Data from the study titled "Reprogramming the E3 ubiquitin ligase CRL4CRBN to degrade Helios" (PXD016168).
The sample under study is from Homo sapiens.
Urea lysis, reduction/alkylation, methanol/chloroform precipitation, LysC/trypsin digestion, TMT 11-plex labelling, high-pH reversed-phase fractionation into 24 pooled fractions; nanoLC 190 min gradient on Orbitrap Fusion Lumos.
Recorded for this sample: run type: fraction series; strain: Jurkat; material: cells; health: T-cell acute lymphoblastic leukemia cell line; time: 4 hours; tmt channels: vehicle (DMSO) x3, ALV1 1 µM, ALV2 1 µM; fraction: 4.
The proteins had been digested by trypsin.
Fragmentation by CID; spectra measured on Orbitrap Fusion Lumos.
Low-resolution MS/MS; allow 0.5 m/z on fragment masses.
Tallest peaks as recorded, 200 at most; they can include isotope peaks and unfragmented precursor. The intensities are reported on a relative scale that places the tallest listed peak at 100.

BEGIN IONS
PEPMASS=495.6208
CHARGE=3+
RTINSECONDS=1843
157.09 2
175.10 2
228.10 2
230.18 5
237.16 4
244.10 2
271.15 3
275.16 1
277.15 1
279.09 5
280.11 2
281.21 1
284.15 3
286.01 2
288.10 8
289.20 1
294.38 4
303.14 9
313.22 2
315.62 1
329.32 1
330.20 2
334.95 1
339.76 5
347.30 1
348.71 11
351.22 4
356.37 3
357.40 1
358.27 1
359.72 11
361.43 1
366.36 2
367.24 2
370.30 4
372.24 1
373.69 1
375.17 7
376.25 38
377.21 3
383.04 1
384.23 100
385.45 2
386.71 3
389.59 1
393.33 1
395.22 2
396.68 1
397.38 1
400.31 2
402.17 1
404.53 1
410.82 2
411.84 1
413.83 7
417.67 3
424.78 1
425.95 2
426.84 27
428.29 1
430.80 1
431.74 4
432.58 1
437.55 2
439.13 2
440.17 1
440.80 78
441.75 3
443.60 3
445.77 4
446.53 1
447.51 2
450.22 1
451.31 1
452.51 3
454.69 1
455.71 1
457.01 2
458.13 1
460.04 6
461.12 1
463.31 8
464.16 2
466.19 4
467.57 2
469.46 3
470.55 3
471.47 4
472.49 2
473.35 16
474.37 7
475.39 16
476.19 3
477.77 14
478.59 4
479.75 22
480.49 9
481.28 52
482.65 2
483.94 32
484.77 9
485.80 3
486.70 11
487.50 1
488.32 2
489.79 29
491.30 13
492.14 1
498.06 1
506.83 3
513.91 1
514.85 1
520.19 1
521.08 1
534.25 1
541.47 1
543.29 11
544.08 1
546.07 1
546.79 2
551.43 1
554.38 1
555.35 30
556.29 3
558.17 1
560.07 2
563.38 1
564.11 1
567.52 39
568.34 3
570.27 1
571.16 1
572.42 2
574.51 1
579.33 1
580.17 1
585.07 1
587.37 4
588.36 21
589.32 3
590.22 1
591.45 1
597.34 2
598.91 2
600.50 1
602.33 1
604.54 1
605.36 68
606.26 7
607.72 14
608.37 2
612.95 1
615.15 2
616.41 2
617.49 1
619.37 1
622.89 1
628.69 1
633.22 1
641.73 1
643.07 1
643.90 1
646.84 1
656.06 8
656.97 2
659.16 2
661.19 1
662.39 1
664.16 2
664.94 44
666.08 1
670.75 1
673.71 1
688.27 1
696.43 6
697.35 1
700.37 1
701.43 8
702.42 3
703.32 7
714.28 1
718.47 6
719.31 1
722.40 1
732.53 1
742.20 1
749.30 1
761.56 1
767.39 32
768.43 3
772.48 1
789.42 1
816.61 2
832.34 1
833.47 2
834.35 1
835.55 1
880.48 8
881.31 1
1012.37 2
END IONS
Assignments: y1 = 376.25, y2 = 491.30, y3 = 605.36, y3++ = 303.14, y4 = 718.47, y4++ = 359.72, b3 = 567.52, b4 = 696.43, b4++ = 348.71, b5 = 767.39, b5++ = 384.23, b6 = 880.48, b6++ = 440.80, b8++ = 555.35, y2-H2O = 473.35, y3-H2O = 587.37, y3-NH3 = 588.36, y4-NH3 = 701.43, b2-NH3 = 463.31, precursor-H2O+++ = 489.79, y1 M+1 = 377.21, b2-NH3 M+1 = 464.16, y2 M+1 = 492.14, b3 M+1 = 568.34, y3-NH3 M+1 = 589.32, y3 M+1 = 606.26, b4 M+1 = 697.35, y4-NH3 M+1 = 702.42, y4 M+1 = 719.31, b5 M+1 = 768.43, b6 M+1 = 881.31
Shortlist:
#1 [+229.1629]-HLSEALNDK[+229.1629] (confidence 99%)
Chemical formula: C59[13C]8H111N15[15N]2O20 | Calculated monoisotopic mass: 1483.8400 Da | Precursor error: +0.4 ppm | Intensity explained: 50% | Source protein: Exocyst complex component 7 (EXOC7, Q9UPT5) | Position in protein: 338-346 | Protein's organism: Homo sapiens | Residues the ladder does not order: H1-S3